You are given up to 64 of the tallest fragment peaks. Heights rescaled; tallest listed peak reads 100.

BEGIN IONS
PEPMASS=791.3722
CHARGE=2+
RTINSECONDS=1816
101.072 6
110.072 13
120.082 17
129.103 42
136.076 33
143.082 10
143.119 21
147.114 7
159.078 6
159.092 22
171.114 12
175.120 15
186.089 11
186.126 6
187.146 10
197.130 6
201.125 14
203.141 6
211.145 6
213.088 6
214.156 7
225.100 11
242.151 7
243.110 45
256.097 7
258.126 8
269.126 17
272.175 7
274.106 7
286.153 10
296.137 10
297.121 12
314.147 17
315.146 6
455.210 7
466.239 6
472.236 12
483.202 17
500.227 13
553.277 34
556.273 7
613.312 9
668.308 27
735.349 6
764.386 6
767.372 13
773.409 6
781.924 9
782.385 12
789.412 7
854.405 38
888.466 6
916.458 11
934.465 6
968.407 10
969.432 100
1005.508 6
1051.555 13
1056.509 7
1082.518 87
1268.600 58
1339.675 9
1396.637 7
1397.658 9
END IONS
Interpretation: ANGAWLDSVN[Deamidated]SGAYR
P(correct): 0.98
Competing matches: none close
Chemical formula: C68H100N20O24
Backbone bonds with an ion: 11 of 14
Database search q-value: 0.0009
Measured neutral mass: 1580.730 Da
Stretches of unproven order: A1-N2, G12-Y14
Fragment assignments: 969.432 = y9+; 1082.518 = y10+; 1268.600 = y11+; 243.110 = b3+; 854.405 = y8+; 553.277 = y5+; 136.076 = immonium Y; 668.308 = y6+; 159.092 = immonium W; 314.147 = b4+; 483.202 = b5-NH3+; 175.120 = y1+; 500.227 = b5+; 767.372 = y7+; 472.236 = a5+; 297.121 = b4-NH3+; 225.100 = b3-H2O+; 186.089 = b2+; 286.153 = a4+; 296.137 = b4-H2O+; 613.312 = b6+; 258.126 = internal-AW; 466.239 = y4+; 315.146 = internal-GAW

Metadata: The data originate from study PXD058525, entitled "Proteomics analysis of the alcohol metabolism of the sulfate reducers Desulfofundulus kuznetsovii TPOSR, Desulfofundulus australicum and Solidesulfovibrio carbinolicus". Recorded for this sample: material: cells; genotype: wild type; treatment: electron donor: methanol; dose: 20 mM; medium: sulfate basal medium with cobalt and vitamin B12; time: mid-exponential phase. Proteins were subjected to digestion with trypsin. Acquisition: HCD on Orbitrap Exploris 480.